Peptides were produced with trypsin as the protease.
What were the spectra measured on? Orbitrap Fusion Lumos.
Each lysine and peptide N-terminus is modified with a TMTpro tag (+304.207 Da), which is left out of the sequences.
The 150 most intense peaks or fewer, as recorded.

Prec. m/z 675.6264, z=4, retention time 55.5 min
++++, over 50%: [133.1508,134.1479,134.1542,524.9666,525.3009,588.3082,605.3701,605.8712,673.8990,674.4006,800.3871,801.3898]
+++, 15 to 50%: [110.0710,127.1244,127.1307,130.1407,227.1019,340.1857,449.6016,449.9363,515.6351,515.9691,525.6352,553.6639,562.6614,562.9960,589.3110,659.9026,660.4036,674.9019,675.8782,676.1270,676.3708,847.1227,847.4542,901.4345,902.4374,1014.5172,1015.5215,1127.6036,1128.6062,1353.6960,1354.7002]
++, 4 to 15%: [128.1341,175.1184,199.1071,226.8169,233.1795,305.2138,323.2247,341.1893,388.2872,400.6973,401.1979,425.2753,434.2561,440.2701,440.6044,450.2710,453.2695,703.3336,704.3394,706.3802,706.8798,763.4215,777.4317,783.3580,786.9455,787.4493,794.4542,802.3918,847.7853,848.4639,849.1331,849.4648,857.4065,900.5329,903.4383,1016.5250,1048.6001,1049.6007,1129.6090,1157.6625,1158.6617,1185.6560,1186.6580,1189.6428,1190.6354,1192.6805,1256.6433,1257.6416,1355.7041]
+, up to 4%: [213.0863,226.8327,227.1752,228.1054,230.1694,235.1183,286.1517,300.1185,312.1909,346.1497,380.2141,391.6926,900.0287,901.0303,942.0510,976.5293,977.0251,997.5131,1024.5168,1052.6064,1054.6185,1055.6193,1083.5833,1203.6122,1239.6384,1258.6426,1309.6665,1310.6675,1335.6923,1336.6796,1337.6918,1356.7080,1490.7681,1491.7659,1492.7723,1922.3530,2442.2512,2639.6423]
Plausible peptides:
1) ELETKHPELITPDSPTQR: 99%
PTMs: only the fixed ones | Formula: C106[13C]14H197N27[15N]4O38 | Monoisotopic mass: 2698.4787 Da | Error: -0.8 ppm | Bonds covered: 12 of 17 | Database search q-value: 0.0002 | Neutral mass: 2698.476 Da
Fragment ions:
mz,ion
175.1184,y1+
588.3082,y5+
703.3336,y6+
800.3871,y7+
400.6973,y7++
901.4345,y8+
1014.5172,y9+
1127.6036,y10+
1256.6433,y11+
1353.6960,y12+
1490.7681,y13+
434.2561,b1+
777.4317,b4+
605.3701,b5++
673.8990,b6++
449.6016,b6+++
786.9455,b8++
524.9666,b8+++
562.6614,b9+++
900.0287,b10++
286.1517,y2-NH3+
783.3580,y7-NH3+
391.6926,y7-H2O++
1335.6923,y12-H2O+
1336.6796,y12-NH3+
199.1071,int TP
213.0863,int PD
227.1019,int PE
227.1752,int LI
235.1183,int HP
300.1185,int PDS
312.1909,int ITP
340.1857,int PEL
425.2753,int LITP
453.2695,int PELI
110.0710,imm H
305.2138,tag ion
127.1244,reporter
127.1307,reporter
128.1341,reporter
130.1407,reporter
133.1508,reporter
134.1479,reporter
134.1542,reporter
228.1054,int PE iso1
341.1893,int PEL iso1
401.1979,y7++ iso1
449.9363,b6+++ iso1
450.2710,b6+++ iso2
525.3009,b8+++ iso1
525.6352,b8+++ iso2
562.9960,b9+++ iso1
589.3110,y5+ iso1
605.8712,b5++ iso1
674.4006,b6++ iso1
674.9019,b6++ iso2
704.3394,y6+ iso1
787.4493,b8++ iso1
801.3898,y7+ iso1
802.3918,y7+ iso2
902.4374,y8+ iso1
903.4383,y8+ iso2
1015.5215,y9+ iso1
1016.5250,y9+ iso2
1128.6062,y10+ iso1
1129.6090,y10+ iso2
1257.6416,y11+ iso1
1258.6426,y11+ iso2
1337.6918,y12-NH3+ iso1
1354.7002,y12+ iso1
1355.7041,y12+ iso2
1356.7080,y12+ iso3
1491.7659,y13+ iso1
1492.7723,y13+ iso2